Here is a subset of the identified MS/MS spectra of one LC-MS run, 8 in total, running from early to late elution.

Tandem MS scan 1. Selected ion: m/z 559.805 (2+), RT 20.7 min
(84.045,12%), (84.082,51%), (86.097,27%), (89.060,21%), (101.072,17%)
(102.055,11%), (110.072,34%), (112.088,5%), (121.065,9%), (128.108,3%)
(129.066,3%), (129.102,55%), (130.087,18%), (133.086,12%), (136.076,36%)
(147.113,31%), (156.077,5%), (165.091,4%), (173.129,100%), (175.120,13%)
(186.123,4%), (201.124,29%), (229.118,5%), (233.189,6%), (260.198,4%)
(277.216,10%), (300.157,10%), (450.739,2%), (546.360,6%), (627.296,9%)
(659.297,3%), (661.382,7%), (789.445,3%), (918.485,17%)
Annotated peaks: 147.113 y1+ +K; 260.198 y2+ +I; 546.360 y5+ +GKT; 661.382 y6+ +D; 789.445 y7+ +Q; 918.485 y8+ +E; 201.124 b2+ +TV; 129.102 y1-H2O+; 130.087 y1-NH3+; 450.739 y8-H2O++; 173.129 a2+; 186.123 int GK; 229.118 int VE; 84.045 imm E-H2O; 84.082 imm K-NH3; 86.097 imm L/I; 101.072 imm Q; 102.055 imm E
Peptide: TVEQDGKTIK [99%]
Explained intensity: 69%

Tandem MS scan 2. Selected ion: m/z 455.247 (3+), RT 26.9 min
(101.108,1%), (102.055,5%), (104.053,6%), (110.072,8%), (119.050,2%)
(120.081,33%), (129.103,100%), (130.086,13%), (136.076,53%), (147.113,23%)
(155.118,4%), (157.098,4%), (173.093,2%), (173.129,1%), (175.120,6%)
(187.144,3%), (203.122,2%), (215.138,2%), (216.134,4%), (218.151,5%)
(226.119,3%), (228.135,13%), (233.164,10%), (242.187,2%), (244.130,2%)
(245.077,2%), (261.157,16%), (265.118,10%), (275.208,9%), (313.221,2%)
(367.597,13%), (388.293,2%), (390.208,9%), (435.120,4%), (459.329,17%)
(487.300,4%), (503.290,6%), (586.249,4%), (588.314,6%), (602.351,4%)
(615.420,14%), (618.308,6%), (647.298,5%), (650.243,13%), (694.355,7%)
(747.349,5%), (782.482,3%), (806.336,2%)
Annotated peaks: 147.113 y1+ +K; 275.208 y2+ +K; 388.293 y3+ +L; 459.329 y4+ +A; 615.420 y6+ +GV; 216.134 b2+ +SK; 650.243 b6+; 806.336 b8+ +VG; 129.103 y1-H2O+; 130.086 y1-NH3+; 586.249 b6-CH4SO+; 228.135 int GVA; 313.221 int ALK; 435.120 int M[+15.9949]DGD; 101.108 imm K; 104.053 imm M
Peptide: SKM[+15.9949]DGDVGVALKK [99%]
Explained intensity: 48% | From protein: Syntaxin-121 (SYP121, Q9ZSD4)

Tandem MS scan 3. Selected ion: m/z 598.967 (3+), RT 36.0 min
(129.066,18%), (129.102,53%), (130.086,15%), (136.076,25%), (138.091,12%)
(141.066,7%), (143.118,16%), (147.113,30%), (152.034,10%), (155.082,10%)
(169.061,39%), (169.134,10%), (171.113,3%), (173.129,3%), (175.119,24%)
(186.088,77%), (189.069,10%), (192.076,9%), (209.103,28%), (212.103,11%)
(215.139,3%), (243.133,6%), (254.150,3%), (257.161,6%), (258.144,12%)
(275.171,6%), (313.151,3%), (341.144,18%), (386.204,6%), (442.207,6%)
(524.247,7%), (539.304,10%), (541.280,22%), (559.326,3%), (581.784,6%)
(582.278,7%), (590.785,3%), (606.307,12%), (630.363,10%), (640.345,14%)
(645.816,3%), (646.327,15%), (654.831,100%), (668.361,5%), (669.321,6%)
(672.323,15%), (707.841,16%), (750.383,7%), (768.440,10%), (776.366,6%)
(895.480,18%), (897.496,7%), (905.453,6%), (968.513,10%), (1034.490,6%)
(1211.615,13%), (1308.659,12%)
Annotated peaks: 147.113 y1+ +K; 275.171 y2+ +Q; 138.091 y2++; 541.280 y4+ +HE; 640.345 y5+ +V; 768.440 y6+ +K; 897.496 y7+ +E; 968.513 y8+ +A; 1211.615 y11+ +GGE; 606.307 y11++; 1308.659 y12+ +P; 654.831 y12++; 186.088 b2+ +GQ; 129.102 y1-H2O+; 130.086 y1-NH3+; 257.161 y2-H2O+; 258.144 y2-NH3+; 386.204 y3-H2O+; 524.247 y4-NH3+; 645.816 y12-H2O++; 646.327 y12-NH3++; 169.061 b2-NH3+; 143.118 int GL-CO; 155.082 int PG; 171.113 int GL; 189.069 int MG; 212.103 int PGG
Peptide: GQMGLPGGEAEKVHEQK [99%]
Explained intensity: 64%

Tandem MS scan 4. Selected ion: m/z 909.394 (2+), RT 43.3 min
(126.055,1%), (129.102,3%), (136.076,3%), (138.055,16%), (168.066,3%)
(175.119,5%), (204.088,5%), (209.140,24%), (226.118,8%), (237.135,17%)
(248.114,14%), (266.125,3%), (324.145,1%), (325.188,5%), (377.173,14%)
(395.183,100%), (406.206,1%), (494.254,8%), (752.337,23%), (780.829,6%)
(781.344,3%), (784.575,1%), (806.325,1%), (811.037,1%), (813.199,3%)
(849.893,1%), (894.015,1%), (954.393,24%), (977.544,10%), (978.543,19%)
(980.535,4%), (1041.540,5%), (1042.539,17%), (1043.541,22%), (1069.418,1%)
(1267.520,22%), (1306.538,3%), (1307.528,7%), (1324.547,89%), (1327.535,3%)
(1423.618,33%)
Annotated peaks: 175.119 y1+ +R; 406.206 y4+ +SSG; 752.337 y7+ +NTM; 954.393 y9+ +SD; 1069.418 y10+ +D; 1267.520 y12+ +PT; 1324.547 y13+ +G; 1423.618 y14+ +V; 780.829 y15++ +H; 395.183 b3+ +AWH; 494.254 b4+ +V; 1306.538 y13-H2O+; 1307.528 y13-NH3+; 377.173 b3-H2O+; 209.140 int HV-CO; 237.135 int HV; 324.145 int WH
Peptide: AWHVGPTDSDNTMSSGR [99%]
Explained intensity: 71%

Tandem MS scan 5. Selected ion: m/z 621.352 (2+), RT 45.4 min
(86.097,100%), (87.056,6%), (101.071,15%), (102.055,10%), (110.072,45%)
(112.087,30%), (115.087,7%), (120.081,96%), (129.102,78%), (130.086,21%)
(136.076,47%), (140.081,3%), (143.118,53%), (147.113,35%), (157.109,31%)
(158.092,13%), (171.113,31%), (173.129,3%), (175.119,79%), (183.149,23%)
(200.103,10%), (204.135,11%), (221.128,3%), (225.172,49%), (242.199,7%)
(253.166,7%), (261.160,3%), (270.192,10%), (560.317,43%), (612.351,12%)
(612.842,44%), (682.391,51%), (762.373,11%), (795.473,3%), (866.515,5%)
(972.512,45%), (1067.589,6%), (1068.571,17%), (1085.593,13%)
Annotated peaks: 175.119 y1+ +R; 560.317 y5+; 762.373 y7+ +SD; 972.512 y9+ +PL; 1085.593 y10+ +L; 270.192 b2+ +RL; 682.391 b6+; 795.473 b7+ +L; 866.515 b8+ +A; 1067.589 b10+ +SN; 157.109 y1-H2O+; 158.092 y1-NH3+; 1068.571 y10-NH3+; 253.166 b2-NH3+; 242.199 a2+; 612.351 prec-H2O++; 612.842 prec-NH3++; 86.097 imm L/I; 87.056 imm N; 112.087 imm R-NH3
Peptide: RLPLSDLASNR [99%]
Explained intensity: 50%

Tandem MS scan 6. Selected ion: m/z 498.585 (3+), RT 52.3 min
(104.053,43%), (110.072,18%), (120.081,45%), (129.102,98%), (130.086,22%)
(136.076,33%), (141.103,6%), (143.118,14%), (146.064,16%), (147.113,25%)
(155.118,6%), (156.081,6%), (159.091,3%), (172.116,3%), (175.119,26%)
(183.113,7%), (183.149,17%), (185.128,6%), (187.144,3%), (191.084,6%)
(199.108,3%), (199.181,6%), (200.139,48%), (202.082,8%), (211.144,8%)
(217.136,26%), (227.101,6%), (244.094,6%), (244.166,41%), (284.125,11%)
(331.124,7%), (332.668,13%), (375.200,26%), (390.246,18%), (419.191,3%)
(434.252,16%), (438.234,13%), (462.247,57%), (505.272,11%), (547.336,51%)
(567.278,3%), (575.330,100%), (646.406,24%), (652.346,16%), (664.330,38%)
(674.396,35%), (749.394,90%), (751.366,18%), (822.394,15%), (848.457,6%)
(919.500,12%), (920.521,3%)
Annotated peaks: 175.119 y1+ +R; 390.246 y3+ +KS; 505.272 y4+ +D; 652.346 y5+ +F; 749.394 y6+ +P; 375.200 y6++; 848.457 y7+ +V; 919.500 y8+ +A; 191.084 a2+; 331.124 int SNE; 104.053 imm M; 120.081 imm F
Peptide: MSNELAVPFDKSR [99%]
Explained intensity: 27%

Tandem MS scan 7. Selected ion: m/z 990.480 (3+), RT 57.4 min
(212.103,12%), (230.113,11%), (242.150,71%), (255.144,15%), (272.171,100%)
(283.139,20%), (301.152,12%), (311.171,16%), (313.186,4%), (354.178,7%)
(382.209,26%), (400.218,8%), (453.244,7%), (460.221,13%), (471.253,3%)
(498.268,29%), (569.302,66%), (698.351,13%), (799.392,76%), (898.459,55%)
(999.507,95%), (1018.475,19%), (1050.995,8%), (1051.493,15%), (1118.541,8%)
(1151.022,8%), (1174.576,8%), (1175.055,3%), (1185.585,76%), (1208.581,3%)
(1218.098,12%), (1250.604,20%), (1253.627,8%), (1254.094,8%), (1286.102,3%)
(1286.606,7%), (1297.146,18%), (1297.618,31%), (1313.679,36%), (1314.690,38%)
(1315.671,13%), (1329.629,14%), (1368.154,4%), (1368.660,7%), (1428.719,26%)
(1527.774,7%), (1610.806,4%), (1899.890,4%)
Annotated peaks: 272.171 y2+ +PR; 498.268 y4+ +PE; 569.302 y5+ +A; 698.351 y6+ +E; 799.392 y7+ +T; 898.459 y8+ +V; 999.507 y9+ +T; 1185.585 y10+ +W; 1313.679 y11+ +K; 1428.719 y12+ +D; 1527.774 y13+ +V; 242.150 b3+ +VAA; 313.186 b4+ +A; 400.218 b5+ +S; 471.253 b6+ +A; 255.144 y2-NH3+; 1610.806 y14-CH4SO+; 382.209 b5-H2O+; 453.244 b6-H2O+; 212.103 int AAS-H2O; 230.113 int AAS; 301.152 int AAAS; 1314.690 y11+ isotope
Peptide: VAAASAAQSLHC[+57.0215]QM[+15.9949]VDKWTVTEAPEPR [99%]
Explained intensity: 74%

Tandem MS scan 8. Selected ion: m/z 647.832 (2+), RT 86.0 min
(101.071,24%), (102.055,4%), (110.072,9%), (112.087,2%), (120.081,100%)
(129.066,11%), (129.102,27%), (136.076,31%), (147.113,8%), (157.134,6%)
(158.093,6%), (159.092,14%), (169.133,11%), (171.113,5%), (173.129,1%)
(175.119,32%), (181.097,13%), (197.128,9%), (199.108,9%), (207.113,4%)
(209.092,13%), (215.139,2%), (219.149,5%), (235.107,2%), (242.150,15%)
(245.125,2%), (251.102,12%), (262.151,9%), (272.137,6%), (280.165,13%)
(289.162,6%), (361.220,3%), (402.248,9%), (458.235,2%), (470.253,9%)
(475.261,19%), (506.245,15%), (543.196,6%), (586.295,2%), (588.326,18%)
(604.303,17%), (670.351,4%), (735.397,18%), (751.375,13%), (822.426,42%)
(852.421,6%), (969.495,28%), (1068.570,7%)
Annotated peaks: 175.119 y1+ +R; 289.162 y2+ +N; 402.248 y3+ +L; 588.326 y4+ +W; 735.397 y5+ +F; 822.426 y6+ +S; 969.495 y7+ +F; 1068.570 y8+ +V; 158.093 y1-NH3+; 272.137 y2-NH3+; 209.092 b2-H2O+; 102.055 a1+; 199.108 a2+; 169.133 int PV-CO; 197.128 int PV; 207.113 int FS-CO; 235.107 int FS; 112.087 imm R-NH3; 120.081 imm F; 159.092 imm W
Peptide: EPVFSFWLNR [99%]
Explained intensity: 54%

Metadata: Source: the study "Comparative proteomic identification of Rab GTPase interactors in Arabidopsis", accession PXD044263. Source species: Arabidopsis thaliana. The study sought candidate interactors of post-Golgi Rab GTPases in Arabidopsis roots. GFP-tagged RAB-A5c, RAB-A2a and RAB-G3f were pulled down with anti-GFP beads from crosslinked microsomes, with untagged wild-type Col-0 plants as control, about three replicates per line. Interactor lists were ranked by comparing the proteomes. The sample: strain: Col-0; material: roots; treatment: naphthyl acetic acid; dose: 5 µM; time: 3 days after treatment (17 days growth); medium: 0.3x Murashige and Skoog, 1% sucrose, liquid; extract: anti-GFP co-immunoprecipitation of crosslinked microsomes. Peptides were produced with trypsin as the protease. Spectra from Q Exactive.